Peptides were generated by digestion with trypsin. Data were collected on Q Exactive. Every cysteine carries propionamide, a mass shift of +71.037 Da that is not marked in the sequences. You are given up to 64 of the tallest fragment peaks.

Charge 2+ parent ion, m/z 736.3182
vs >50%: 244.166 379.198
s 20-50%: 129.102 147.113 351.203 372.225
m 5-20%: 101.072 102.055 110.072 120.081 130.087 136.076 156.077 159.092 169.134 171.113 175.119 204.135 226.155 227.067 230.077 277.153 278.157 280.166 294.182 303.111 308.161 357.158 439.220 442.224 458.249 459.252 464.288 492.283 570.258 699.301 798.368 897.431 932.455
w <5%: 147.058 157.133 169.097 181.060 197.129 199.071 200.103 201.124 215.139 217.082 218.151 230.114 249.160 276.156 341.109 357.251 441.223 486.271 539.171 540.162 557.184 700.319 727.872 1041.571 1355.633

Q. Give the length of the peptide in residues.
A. The peptide is 12 residues long.

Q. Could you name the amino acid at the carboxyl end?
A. K, lysine.

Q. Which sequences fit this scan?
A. EDNDTVVEMYEK, probability 99%

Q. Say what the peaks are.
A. y1-18 129.102; y1 147.113; imm. Y 136.076; y6 798.368; y1-17 130.087; y5 699.301; y3 439.220; y7 897.431; a1 102.055; y4 570.258; b2-18 227.067; b5-18 557.184; a2 217.082; y2 276.156; b3-18 341.109

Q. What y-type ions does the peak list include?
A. y1, y2, y3, y4, y5, y6 and y7.

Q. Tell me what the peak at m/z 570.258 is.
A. The signal at m/z 570.258 is annotated y4: the last 4 residues (MYEK), charge 1+.